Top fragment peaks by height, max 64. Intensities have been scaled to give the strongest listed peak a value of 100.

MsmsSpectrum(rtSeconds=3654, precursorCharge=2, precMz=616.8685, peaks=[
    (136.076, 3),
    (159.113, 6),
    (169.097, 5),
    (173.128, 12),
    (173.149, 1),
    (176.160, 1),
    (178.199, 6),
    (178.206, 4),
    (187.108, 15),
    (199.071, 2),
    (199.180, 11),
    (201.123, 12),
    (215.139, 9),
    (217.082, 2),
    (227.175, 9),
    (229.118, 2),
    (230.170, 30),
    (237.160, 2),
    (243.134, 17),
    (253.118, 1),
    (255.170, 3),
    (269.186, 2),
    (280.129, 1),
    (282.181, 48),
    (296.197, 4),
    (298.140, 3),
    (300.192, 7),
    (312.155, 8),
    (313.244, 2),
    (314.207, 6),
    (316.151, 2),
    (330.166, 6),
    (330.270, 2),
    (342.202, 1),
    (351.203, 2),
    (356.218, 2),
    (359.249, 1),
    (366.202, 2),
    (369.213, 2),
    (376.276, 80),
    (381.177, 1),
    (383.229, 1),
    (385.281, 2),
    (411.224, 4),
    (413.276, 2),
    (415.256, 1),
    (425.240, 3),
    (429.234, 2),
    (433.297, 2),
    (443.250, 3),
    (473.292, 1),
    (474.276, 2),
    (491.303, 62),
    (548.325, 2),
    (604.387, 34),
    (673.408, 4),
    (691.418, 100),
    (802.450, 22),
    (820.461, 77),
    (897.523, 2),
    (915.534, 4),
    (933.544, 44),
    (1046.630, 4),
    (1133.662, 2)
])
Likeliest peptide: VSILESLDK[TMT6plex] - secure
Mods: a TMT 6/10/11-plex tag on K9; Chemical formula: C52[13C]4H98N11[15N]O18; Precursor mass error: -0.2 ppm; Matched intensity: 92%; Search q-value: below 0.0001; Taxon: Mus musculus
What each peak is: a2+ = 159.113; b2-H2O+ = 169.097; int(SI-CO) = 173.128; b2+ = 187.108; int(ES-H2O) = 199.071; int(IL-CO) = 199.180; int(SI) = 201.123; int(LE-CO) = 215.139; int(ES) = 217.082; int(IL) = 227.175; int(LD) = 229.118; cleaved tag = 230.170; int(LE) = 243.134; b3-H2O+ = 282.181; int(SIL-H2O) = 296.197; int(SLD-H2O) = 298.140; b3+ = 300.192; int(LES-H2O) = 312.155; int(SIL) = 314.207; int(SLD) = 316.151; int(LES) = 330.166; int(ILE) = 356.218; y1-NH3+ = 359.249; y1+ = 376.276; a4+ = 385.281; b4+ = 413.276; int(SILE) = 443.250; y2-H2O+ = 473.292; y2-NH3+ = 474.276; y2+ = 491.303; y3+ = 604.387; y4-H2O+ = 673.408; y4+ = 691.418; y5-H2O+ = 802.450; y5+ = 820.461; y6-H2O+ = 915.534; y6+ = 933.544; y7+ = 1046.630; y8+ = 1133.662

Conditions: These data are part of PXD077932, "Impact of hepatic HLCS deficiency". Sample organism: Mus musculus. Sample conditions: run type: fraction series; material: liver; genotype: Hlcs floxed; time: 24 h fasted; tmt mix: eGFP-injected control and iCre-injected Hlcs liver knockout; fraction: 13. Proteins were proteolysed with trypsin. MS2 spectra: HCD, acquired on Orbitrap Fusion Lumos.